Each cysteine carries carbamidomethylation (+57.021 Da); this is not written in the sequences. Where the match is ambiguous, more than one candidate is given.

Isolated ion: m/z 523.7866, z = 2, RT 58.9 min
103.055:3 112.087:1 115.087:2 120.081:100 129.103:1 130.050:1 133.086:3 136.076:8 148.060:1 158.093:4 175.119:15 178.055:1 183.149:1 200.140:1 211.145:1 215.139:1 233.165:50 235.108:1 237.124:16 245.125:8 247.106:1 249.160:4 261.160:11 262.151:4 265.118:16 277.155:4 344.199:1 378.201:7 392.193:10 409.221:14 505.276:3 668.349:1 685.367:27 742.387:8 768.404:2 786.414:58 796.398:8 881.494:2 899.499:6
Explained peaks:
175.12	y_1 +R
262.15	y_2 +S
409.22	y_3 +F
685.37	y_5 +YL
786.41	y_6 +T
899.50	y_7 +L
261.16	b_2 +FL
158.09	y_1-NH3
245.13	y_2-NH3
392.19	y_3-NH3
505.28	y_4-NH3
768.40	y_6-H2O
881.49	y_7-H2O
344.20	b_3-H2O
233.17	a_2
215.14	int. LT
235.11	int. FS
237.12	int. TY-CO
247.11	int. TY-H2O
249.16	int. YL-CO
265.12	int. TY
277.16	int. YL
378.20	int. LTY
112.09	R-NH3 immonium
120.08	F immonium
136.08	Y immonium
Likeliest peptide: FLTYLFSR (0.99)
PTMs: none
Theoretical neutral mass: 1045.5597 Da
Precursor error: -1.0 ppm
Explained intensity: 92%
Backbone bonds with an ion: 6 of 7
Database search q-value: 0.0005
Protein match: 1-phosphatidylinositol 4,5-bisphosphate phosphodiesterase gamma-2 (Plcg2, Q8CIH5)
Position in protein: 290-297
Species: Mus musculus
Precursor neutral mass: 1045.559 Da
Residues the ladder does not order: Y4-L5

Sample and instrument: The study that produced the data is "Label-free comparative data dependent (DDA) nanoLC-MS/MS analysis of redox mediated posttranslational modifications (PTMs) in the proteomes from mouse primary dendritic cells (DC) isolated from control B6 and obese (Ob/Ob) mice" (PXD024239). Sample species: Mus musculus. The protease used was trypsin. For these measurements the instrument was Q Exactive HF.